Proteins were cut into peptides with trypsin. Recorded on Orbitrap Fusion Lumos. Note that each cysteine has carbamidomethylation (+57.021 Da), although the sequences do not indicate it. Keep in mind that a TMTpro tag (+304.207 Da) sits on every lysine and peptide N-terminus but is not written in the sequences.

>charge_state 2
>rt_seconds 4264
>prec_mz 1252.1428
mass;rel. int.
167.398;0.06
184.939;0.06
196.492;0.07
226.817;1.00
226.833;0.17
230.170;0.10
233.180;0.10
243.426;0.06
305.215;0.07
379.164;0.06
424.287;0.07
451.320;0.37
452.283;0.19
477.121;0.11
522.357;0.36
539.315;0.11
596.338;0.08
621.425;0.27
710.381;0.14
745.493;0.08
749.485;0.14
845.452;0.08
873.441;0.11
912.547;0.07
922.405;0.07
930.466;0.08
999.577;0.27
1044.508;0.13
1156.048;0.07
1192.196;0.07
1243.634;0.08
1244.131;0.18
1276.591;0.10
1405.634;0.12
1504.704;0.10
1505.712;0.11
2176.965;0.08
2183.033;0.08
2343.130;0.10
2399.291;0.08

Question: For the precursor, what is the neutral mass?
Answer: With 1.00728 as the proton mass, (m/z − 1.00728) × 2 = 2502.271 Da.

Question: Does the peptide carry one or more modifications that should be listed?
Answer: Nope.

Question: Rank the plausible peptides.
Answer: FSGNYGNMTEVSYQVAK [99%]

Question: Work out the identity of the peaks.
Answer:
m/z 305.22: whole tag
m/z 379.16: int SYQ
m/z 424.29: a1
m/z 451.32: y1
m/z 452.28: b1
m/z 522.36: y2
m/z 539.32: b2
m/z 596.34: b3
m/z 621.43: y3
m/z 710.38: b4
m/z 749.49: y4
m/z 845.45: a5
m/z 873.44: b5
m/z 912.55: y5
m/z 930.47: b6
m/z 999.58: y6
m/z 1044.51: b7
m/z 1243.63: p-NH3++
m/z 1244.13: p-NH3++ M+1
m/z 1276.59: b9
m/z 1405.63: b10
m/z 1504.70: b11
m/z 1505.71: b11 M+1

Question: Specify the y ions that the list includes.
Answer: y1, y2, y3, y4, y5 and y6.

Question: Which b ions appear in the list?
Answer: b1, b2, b3, b4, b5, b6, b7, b9, b10 and b11.